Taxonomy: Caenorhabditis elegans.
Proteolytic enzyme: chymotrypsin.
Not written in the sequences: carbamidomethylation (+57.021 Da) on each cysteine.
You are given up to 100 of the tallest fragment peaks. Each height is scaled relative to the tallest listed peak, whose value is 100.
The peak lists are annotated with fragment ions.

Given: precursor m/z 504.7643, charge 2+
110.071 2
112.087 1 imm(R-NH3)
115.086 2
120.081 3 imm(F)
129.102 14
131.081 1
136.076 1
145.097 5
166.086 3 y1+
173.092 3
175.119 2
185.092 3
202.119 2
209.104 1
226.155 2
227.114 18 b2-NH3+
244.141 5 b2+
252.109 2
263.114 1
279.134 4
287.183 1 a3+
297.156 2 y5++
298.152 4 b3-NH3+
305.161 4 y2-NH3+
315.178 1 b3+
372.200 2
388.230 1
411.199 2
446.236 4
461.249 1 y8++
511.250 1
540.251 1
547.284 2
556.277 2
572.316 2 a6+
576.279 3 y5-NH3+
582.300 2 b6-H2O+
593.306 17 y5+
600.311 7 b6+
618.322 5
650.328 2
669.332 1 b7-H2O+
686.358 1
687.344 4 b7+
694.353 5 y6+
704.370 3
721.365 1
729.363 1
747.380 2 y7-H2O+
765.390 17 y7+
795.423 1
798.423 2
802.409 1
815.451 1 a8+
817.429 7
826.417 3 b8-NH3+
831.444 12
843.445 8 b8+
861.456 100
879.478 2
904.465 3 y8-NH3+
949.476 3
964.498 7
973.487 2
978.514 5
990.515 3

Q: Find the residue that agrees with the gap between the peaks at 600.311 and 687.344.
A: It works out to 87.033, which fits serine (S) (residue mass 87.032).

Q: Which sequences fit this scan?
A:
* SRATPSSRF (secure)